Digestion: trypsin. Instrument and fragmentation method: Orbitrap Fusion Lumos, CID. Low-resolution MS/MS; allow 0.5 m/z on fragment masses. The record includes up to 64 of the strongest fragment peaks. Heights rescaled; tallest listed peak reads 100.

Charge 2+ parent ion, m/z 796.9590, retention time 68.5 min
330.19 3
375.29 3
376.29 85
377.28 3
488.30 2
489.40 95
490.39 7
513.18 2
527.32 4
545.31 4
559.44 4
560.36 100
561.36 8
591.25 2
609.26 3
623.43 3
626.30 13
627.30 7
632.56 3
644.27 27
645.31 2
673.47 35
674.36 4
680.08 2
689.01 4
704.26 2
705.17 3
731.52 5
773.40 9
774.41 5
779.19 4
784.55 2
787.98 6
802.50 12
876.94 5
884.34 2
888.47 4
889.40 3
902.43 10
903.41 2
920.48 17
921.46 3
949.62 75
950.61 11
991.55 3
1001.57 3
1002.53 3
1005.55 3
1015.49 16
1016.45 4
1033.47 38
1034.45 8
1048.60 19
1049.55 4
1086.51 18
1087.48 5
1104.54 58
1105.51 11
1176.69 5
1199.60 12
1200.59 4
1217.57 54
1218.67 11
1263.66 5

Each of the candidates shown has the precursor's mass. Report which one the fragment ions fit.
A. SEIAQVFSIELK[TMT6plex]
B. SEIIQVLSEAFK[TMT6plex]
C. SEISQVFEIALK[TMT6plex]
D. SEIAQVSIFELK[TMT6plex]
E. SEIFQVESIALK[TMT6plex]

C

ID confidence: 99%
Marked peaks: 330.19 -> b3; 376.29 -> y1; 377.28 -> y1+i; 489.40 -> y2; 490.39 -> y2+i; 527.32 -> b5-H2O; 545.31 -> b5; 560.36 -> y3; 561.36 -> y3+i; 626.30 -> b6-H2O; 632.56 -> y9^2; 644.27 -> b6; 645.31 -> b6+i; 673.47 -> y4; 674.36 -> y4+i; 689.01 -> y10^2; 773.40 -> b7-H2O; 784.55 -> y5-H2O; 787.98 -> precursor-H2O^2; 802.50 -> y5; 902.43 -> b8-H2O; 920.48 -> b8; 921.46 -> b8+i; 949.62 -> y6; 950.61 -> y6+i; 1005.55 -> a9; 1015.49 -> b9-H2O; 1033.47 -> b9; 1034.45 -> b9+i; 1048.60 -> y7; 1049.55 -> y7+i; 1086.51 -> b10-H2O; 1104.54 -> b10; 1105.51 -> b10+i; 1176.69 -> y8; 1199.60 -> b11-H2O; 1217.57 -> b11; 1218.67 -> b11+i; 1263.66 -> y9